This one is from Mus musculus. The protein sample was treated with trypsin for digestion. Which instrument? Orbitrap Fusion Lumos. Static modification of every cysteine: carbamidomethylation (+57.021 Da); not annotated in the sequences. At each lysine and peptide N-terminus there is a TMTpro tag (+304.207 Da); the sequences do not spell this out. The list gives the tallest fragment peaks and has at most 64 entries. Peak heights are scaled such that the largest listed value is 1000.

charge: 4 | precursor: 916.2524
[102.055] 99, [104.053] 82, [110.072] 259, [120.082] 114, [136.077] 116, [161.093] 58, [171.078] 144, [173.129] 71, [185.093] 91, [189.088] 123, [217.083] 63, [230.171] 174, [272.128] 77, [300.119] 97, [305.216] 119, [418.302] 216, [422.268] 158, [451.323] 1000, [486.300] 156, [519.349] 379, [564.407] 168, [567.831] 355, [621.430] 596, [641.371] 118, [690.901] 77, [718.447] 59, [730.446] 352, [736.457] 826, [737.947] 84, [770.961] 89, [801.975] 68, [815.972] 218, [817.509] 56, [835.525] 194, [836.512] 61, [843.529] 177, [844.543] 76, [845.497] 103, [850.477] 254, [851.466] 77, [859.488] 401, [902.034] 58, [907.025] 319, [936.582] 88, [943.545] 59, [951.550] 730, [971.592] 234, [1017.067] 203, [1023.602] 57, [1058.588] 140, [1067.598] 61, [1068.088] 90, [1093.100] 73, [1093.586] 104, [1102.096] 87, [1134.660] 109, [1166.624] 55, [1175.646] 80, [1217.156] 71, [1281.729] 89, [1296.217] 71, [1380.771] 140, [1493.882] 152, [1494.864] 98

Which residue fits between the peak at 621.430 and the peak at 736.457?
Observed 115.027, residue mass 115.027, matched to aspartate (D).

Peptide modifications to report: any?
Negative.

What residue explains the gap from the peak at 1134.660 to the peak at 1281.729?
For a gap of 147.069, the match is phenylalanine (F), with residue mass 147.068.

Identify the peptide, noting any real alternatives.
LTPNLQYFVLHSIAMTSETTSSTVDGLK - near certain

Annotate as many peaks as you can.
451.323 y(1), 736.457 y(4), 951.550 b(14)++, 621.430 y(3), 859.488 b(12)++, 519.349 b(2), 730.446 b(4), 907.025 b(13)-H2O++, 110.072 Imm-H, 850.477 b(12)-H2O++, 971.592 b(6), 815.972 b(11)++, 418.302 b(1), 1017.067 b(15)++, 835.525 y(5), 843.529 b(5), 564.407 y(2), 1493.882 b(10), 171.078 TS-H2O internal, 1058.588 b(16)-H2O++, 189.088 TS internal, 305.216 whole tag, 136.077 Imm-Y, 120.082 Imm-F, 1134.660 b(7), 102.055 Imm-E, 1281.729 b(8), 936.582 y(6), 1102.096 b(17)-H2O++, 104.053 Imm-M, 1175.646 b(18)++, 272.128 VDG internal, 1217.156 b(19)-H2O++, 217.083 SE internal, 1067.598 b(16)++, 718.447 y(4)-H2O, 161.093 TS-CO internal, 1023.602 y(7), 817.509 y(5)-H2O, 1166.624 b(18)-H2O++

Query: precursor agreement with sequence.
The calculated m/z equals 916.2465; accordingly, the error equals +6.4 ppm.

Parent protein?
Rab proteins geranylgeranyltransferase component A 1 (Chm, Q9QXG2), residues 341 to 368.